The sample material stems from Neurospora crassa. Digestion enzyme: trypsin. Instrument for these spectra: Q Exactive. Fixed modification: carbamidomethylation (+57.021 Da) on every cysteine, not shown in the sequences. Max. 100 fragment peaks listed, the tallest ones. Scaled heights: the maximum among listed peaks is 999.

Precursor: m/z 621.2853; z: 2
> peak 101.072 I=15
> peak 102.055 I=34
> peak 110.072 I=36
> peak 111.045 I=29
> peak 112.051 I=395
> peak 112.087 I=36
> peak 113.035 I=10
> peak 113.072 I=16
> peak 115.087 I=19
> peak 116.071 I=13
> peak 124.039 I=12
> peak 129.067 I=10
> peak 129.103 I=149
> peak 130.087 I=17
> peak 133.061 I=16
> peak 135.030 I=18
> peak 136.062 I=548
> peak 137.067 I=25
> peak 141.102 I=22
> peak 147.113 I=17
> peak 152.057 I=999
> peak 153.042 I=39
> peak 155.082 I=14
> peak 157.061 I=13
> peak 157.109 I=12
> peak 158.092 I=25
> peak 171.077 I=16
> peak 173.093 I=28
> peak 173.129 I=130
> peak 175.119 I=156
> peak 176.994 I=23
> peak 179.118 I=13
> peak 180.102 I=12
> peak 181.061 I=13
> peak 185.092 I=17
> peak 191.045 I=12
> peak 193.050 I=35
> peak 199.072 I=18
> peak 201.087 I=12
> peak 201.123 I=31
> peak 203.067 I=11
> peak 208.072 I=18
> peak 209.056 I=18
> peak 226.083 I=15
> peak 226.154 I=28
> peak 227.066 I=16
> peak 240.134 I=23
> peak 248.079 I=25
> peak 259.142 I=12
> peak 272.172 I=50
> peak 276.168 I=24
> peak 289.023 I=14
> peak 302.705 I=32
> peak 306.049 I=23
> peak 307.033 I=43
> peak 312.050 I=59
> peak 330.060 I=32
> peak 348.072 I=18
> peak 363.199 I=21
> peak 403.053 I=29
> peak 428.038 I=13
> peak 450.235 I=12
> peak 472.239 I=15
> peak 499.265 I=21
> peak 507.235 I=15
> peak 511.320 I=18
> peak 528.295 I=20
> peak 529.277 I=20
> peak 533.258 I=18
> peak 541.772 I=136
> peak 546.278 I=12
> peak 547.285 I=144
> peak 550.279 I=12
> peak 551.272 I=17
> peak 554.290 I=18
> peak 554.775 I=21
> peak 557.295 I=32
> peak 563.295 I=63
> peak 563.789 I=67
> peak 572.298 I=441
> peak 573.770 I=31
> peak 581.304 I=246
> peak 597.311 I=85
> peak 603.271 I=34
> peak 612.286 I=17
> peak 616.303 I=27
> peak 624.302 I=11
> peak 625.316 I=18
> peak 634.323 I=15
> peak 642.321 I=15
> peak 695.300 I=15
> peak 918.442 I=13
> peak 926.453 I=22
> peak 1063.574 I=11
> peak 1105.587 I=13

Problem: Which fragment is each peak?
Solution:
175.119	y1
276.168	y2
363.199	y3
450.235	y4
547.285	y5
201.123	b2
528.295	b5
695.300	b6
157.109	y1-H2O
158.092	y1-NH3
259.142	y2-NH3
529.277	y5-H2O
616.303	y6-H3PO4
472.239	y9-H3PO4²⁺
240.134	b3-H2O
597.311	b6-H3PO4
173.129	a2
572.298	precursor-H3PO4²⁺
612.286	precursor-H2O²⁺
112.087	imm R-NH3

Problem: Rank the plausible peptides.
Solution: SLGNRS[+79.9663]PSSTR
Confidence in the match: confident, 98%

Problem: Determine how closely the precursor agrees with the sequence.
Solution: Theoretical m/z 621.2853; mass error -0.1 ppm.

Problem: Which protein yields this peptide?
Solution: Rab-GAP TBC domain-containing protein (NCU02211, Q7S461), residues 147 to 157.

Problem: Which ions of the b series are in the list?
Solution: b2, b5 and b6.